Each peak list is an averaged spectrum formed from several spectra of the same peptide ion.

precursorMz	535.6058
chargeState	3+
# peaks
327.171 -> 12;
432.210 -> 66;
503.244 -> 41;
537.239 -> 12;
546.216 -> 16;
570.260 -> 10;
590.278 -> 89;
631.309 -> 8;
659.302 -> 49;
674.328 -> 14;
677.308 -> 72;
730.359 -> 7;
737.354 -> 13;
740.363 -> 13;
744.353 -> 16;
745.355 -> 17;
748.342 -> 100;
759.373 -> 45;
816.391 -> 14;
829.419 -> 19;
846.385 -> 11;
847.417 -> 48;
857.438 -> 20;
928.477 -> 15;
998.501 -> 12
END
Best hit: LGSYHTVVASSADAAR - 99%
Calculated monoisotopic mass: 1603.7954 Da
Bonds covered: 8 of 15
Protein match: Dimethylnonatriene synthase (CYP92C5, A0A1D6HSP4)
Residues: 79-94
Organism: Zea mays
Stretches of unproven order: L1-S3, Y4-T6, D13-R16
Explained peaks:
mz,ion
432.210,y4
503.244,y5
590.278,y6
631.309,a6
659.302,b6
674.328,y13(2+)
677.308,y7
737.354,y15-18(2+)
740.363,b7-18
748.342,y8
829.419,y9-18
847.417,y9
857.438,b8
928.477,b9

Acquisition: Taxon: Zea mays. Fragmentation: CID.